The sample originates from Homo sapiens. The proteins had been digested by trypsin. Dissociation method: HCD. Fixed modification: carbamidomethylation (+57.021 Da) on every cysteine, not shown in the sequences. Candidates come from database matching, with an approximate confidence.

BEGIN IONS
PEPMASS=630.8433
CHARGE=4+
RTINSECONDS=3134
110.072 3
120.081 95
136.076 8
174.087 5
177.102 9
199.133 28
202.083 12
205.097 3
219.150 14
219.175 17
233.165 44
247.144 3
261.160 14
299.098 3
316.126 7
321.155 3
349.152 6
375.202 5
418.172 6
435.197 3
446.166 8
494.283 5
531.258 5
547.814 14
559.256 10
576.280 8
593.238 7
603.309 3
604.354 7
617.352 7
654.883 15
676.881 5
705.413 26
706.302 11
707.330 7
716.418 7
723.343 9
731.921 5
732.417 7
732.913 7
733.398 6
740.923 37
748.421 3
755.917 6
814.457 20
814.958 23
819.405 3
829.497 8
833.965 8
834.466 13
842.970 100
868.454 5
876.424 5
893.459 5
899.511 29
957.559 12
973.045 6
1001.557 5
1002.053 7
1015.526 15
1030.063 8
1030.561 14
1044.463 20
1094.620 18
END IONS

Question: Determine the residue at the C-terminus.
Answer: That is lysine (K).

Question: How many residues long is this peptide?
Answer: Peptide length = 22 residues.

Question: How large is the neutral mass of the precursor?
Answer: 2519.344 Da, from (m/z − 1.00728) × 4.

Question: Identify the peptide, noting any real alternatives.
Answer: FLNSGGFIGFATTIHQIVRQWK
Match probability: 0.99
Next best: -

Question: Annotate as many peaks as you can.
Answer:
ion	m/z
imm. H	110.072
imm. F	120.081
internal-NS-CO	174.087
internal-GF-CO	177.102
internal-NS	202.083
internal-GF	205.097
a2	233.165
b2	261.160
internal-NSGG	316.126
internal-SGGF	349.152
b3	375.202
y12+++	494.283
y8++	547.814
b6-NH3	559.256
b6	576.280
y9++	604.354
y4	617.352
y10++	654.883
y11++	705.413
y5	716.418
b7	723.343
y12-H2O++	731.921
y12-NH3++	732.417
y12-NH3++ isotope	732.913
y12++	740.923
y13++	814.457
y13++ isotope	814.958
b8-NH3	819.405
y6	829.497
y14-H2O++	833.965
y14-NH3++	834.466
y14++	842.970
b9-NH3	876.424
b9	893.459
y15++	899.511
y7	957.559
y16++	973.045
y17++	1001.557
y17++ isotope	1002.053
y18++	1030.063
b19++	1030.561
y8	1094.620